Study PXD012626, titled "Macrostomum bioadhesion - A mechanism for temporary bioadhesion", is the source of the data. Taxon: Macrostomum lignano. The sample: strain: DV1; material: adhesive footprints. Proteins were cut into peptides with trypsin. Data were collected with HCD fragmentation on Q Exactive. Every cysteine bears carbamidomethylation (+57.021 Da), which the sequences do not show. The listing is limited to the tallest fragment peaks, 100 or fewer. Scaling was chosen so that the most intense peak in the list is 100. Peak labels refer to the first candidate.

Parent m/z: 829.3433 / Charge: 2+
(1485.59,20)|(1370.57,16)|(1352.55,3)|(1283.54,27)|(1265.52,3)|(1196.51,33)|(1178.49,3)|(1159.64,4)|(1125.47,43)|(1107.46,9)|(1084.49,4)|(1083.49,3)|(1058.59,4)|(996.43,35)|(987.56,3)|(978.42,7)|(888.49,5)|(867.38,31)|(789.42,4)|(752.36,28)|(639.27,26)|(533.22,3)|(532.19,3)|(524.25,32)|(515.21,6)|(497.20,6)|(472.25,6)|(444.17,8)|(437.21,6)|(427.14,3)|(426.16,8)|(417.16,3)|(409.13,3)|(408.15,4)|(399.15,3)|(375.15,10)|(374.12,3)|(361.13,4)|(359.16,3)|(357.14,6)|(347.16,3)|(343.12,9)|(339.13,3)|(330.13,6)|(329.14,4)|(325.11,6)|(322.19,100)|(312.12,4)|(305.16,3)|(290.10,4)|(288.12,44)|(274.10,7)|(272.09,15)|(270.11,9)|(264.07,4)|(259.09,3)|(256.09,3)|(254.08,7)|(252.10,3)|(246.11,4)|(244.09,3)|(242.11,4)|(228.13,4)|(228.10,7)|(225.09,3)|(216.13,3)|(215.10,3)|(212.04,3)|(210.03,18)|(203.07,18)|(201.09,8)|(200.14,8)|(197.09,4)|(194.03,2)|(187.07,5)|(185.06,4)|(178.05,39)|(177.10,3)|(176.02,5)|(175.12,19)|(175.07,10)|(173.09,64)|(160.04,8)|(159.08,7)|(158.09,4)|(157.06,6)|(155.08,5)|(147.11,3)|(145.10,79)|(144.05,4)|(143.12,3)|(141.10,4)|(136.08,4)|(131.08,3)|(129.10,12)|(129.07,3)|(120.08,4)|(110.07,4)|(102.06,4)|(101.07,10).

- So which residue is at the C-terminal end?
  Arginine, R.

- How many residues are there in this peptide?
  15 residues long.

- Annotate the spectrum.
  102.06 imm E, 120.08 imm F, 131.08 internal-SA-CO, 145.10 a2, 155.08 b2-H2O, 157.06 internal-SS-H2O, 158.09 y1-NH3, 159.08 internal-SA, 173.09 b2, 175.07 internal-SS, 175.12 y1, 185.06 internal-DS-H2O, 187.07 internal-AD, 201.09 internal-AE, 203.07 internal-DS, 228.10 internal-SSA-H2O, 246.11 internal-SSA, 256.09 internal-ADS-H2O, 259.09 internal-EE, 270.11 b3-H2O, 272.09 internal-DSS-H2O, 274.10 internal-ADS, 288.12 b3, 290.10 internal-DSS, 305.16 y2-NH3, 312.12 internal-AEE-H2O, 322.19 y2, 330.13 internal-AEE, 347.16 a4, 357.14 b4-H2O, 361.13 internal-ADSS, 374.12 internal-EED, 375.15 b4, 417.16 internal-SAEE, 437.21 y3, 444.17 b5-H2O, 515.21 b6-H2O, 524.25 y4, 533.22 b6, 639.27 y5, 752.36 y6, 867.38 y7, 978.42 y8-H2O, 996.43 y8, 1107.46 y9-H2O, 1125.47 y9, 1178.49 y10-H2O, 1196.51 y10, 1265.52 y11-H2O, 1283.54 y11, 1352.55 y12-H2O, 1370.57 y12, 1485.59 y13

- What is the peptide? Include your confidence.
  1. TADSSAEEDIDSDFR (very high)